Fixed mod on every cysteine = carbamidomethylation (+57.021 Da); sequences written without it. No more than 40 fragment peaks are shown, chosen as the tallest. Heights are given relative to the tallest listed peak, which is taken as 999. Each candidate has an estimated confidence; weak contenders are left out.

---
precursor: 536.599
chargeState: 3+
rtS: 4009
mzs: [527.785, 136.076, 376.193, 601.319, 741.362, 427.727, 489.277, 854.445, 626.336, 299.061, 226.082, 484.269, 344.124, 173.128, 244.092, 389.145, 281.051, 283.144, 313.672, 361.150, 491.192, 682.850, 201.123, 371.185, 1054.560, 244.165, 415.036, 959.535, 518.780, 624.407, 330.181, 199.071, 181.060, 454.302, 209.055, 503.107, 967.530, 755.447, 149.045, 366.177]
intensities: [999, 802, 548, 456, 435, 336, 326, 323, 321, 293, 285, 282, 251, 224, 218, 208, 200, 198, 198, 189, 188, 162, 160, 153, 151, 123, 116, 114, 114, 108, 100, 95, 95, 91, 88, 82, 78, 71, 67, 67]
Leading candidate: ENYFSLLDHLGSGR
Confidence: very high
Modified residues: none; Bonds covered: 9 of 13; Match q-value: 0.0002; Precursor neutral mass: 1606.775 Da; Residues the ladder does not order: E1-N2, G11-R14
Peak identities: y10^2 = 527.785 | immonium Y = 136.076 | y4 = 376.193 | y11^2 = 601.319 | y7 = 741.362 | y8^2 = 427.727 | y5 = 489.277 | y8 = 854.445 | y6 = 626.336 | b2-H2O = 226.082 | y9^2 = 484.269 | internal-SL-CO = 173.128 | b2 = 244.092 | b3-H2O = 389.145 | y6^2 = 313.672 | y12^2 = 682.850 | internal-SL = 201.123 | y7^2 = 371.185 | y10 = 1054.560 | y10-H2O^2 = 518.780 | y9 = 967.530 | internal-LDH = 366.177

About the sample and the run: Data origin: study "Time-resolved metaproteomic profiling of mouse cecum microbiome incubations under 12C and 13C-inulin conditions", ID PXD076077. Mouse cecal microbial communities were incubated anaerobically in diluted medium with inulin, either unlabeled or uniformly 13C-labeled, to trace substrate assimilation into proteins by proteomic stable isotope probing. Samples were taken over a 24-hour time course (0–24 h) with biological replicates and analysed by label-free metaproteomics. Peptides were generated by digestion with trypsin. The instrument was Orbitrap Fusion, and the fragmentation method was HCD.